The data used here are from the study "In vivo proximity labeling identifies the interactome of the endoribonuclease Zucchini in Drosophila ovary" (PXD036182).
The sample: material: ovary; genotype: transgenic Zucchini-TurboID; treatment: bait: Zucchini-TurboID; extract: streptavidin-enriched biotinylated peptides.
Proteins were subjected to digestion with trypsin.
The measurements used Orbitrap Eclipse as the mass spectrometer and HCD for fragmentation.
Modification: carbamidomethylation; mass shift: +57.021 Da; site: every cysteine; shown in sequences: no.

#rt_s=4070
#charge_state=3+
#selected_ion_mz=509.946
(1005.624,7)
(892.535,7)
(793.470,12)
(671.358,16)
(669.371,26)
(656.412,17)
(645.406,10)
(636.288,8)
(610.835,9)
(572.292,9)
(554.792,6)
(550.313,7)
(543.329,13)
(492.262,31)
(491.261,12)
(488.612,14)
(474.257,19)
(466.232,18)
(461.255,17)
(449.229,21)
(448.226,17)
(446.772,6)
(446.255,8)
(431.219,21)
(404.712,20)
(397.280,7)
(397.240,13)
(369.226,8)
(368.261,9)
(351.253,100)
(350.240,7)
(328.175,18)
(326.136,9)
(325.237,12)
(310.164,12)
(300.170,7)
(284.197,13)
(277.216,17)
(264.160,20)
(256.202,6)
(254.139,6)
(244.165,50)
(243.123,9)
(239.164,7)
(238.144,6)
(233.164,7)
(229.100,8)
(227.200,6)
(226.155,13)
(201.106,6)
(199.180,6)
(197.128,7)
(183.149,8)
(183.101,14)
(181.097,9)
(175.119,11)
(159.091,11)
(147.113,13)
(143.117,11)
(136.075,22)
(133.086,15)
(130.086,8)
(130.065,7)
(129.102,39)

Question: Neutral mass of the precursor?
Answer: By the relation M = (m/z − 1.00728) × 3, M is 1526.816 Da.

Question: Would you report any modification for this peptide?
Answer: Yes. Present: oxidation on M3.

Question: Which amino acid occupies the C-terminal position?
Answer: The residue is lysine (K).

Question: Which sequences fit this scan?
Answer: MPM[Oxidation]FLVHLWLPK, 90% / M[Oxidation]PMFLVHLWLPK, 5%
Positional isomers that this scan does not fully resolve.

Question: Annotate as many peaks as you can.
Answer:
147.113 y(1)
244.165 y(2)
543.329 y(4)
656.412 y(5)
793.470 y(6)
397.240 y(6)(2+)
892.535 y(7)
446.772 y(7)(2+)
1005.624 y(8)
229.100 b(2)
636.288 b(5)
129.102 y(1)-H2O
130.086 y(1)-NH3
226.155 y(2)-H2O
572.292 b(5)-CH4SO
671.358 b(6)-CH4SO
201.106 a(2)
488.612 prec-CH4SO(3+)
159.091 imm. W

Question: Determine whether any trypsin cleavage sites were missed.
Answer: There are none.

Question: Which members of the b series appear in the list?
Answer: b2 and b5.